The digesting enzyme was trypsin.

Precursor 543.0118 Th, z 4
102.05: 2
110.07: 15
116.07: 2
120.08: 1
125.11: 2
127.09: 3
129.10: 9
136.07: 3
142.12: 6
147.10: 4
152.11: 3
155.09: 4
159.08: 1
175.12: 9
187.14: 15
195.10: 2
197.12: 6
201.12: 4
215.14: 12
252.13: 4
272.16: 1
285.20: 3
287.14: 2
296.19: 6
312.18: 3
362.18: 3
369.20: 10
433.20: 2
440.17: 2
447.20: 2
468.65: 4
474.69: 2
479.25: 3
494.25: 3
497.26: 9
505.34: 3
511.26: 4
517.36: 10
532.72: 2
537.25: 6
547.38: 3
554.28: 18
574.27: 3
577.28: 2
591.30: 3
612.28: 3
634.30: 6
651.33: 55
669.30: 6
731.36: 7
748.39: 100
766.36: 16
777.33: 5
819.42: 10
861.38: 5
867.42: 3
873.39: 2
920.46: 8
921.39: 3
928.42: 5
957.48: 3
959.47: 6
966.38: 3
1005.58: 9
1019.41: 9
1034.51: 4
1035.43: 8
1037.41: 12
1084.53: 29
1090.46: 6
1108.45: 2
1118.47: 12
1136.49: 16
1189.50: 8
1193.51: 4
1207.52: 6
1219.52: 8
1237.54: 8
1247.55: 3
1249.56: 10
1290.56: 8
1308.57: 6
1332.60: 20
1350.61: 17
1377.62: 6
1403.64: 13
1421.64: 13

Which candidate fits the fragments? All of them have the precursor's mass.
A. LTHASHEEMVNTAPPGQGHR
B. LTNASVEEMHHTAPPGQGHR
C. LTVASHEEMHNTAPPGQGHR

Candidate C.

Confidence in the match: 99%
Labelled peaks: 175.12 is y1 +R, 312.18 is y2 +H, 369.20 is y3 +G, 497.26 is y4 +Q, 554.28 is y5 +G, 651.33 is y6 +P, 748.39 is y7 +P, 819.42 is y8 +A, 920.46 is y9 +T, 1034.51 is y10 +N, 928.42 is y17++, 215.14 is b2 +LT, 867.42 is b8, 1249.56 is b11 +MHN, 1350.61 is b12 +T, 1421.64 is b13 +A, 479.25 is y4-H2O, 537.25 is y5-NH3, 634.30 is y6-NH3, 731.36 is y7-NH3, 577.28 is y11-H2O++, 1332.60 is b12-H2O, 1403.64 is b13-H2O, 187.14 is a2, 159.08 is int(AS), 201.12 is int(TV), 252.13 is int(PPG), 287.14 is int(NTA), 574.27 is int(PPGQGH), 110.07 is immonium H